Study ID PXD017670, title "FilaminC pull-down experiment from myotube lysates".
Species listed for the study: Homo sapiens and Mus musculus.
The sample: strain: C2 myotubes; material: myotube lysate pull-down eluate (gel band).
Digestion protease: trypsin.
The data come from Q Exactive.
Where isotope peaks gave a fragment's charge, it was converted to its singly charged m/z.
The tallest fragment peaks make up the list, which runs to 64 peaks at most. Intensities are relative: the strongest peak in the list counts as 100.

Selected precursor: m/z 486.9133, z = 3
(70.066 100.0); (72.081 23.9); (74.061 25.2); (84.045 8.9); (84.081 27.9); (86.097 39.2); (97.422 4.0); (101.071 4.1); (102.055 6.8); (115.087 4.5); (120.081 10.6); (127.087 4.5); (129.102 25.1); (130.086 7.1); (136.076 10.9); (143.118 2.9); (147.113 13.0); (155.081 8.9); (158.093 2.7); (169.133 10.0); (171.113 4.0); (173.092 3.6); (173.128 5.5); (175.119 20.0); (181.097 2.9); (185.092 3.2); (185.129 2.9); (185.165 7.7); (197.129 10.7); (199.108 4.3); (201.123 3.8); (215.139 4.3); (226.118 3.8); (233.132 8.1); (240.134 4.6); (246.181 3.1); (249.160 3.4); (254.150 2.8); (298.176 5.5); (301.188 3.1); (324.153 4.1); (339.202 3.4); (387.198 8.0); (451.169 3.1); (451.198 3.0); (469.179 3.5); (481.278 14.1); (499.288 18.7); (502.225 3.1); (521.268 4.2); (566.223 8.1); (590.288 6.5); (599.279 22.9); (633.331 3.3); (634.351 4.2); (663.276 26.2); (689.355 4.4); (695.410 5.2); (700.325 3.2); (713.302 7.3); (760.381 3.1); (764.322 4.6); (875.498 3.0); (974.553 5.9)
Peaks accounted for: 175.119 -> y1, 451.198 -> y3, 566.223 -> y4, 663.276 -> y5, 764.322 -> y6, 301.188 -> b3, 499.288 -> b5, 695.410 -> b7, 158.093 -> y1-NH3, 387.198 -> y3-CH4SO, 502.225 -> y4-CH4SO, 599.279 -> y5-CH4SO, 700.325 -> y6-CH4SO, 481.278 -> b5-H2O, 339.202 -> b7-H2O++, 875.498 -> b9-H2O, 298.176 -> internal TPV, 70.066 -> immonium P, 72.081 -> immonium V, 74.061 -> immonium T, 84.045 -> immonium E-H2O, 84.081 -> immonium K-NH3, 102.055 -> immonium E
Top candidate: KATPTPVTPDM[Oxidation]ER, near certain, 99%
Elemental formula: C61H103N17O22S | Monoisotopic mass: 1457.7184 Da | Precursor mass error: -0.2 ppm | Matched intensity: 56% | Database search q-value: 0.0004 | Protein match: Nebulin (Neb, A0A571BF58) | Residues: 7229-7241 | Species: Mus musculus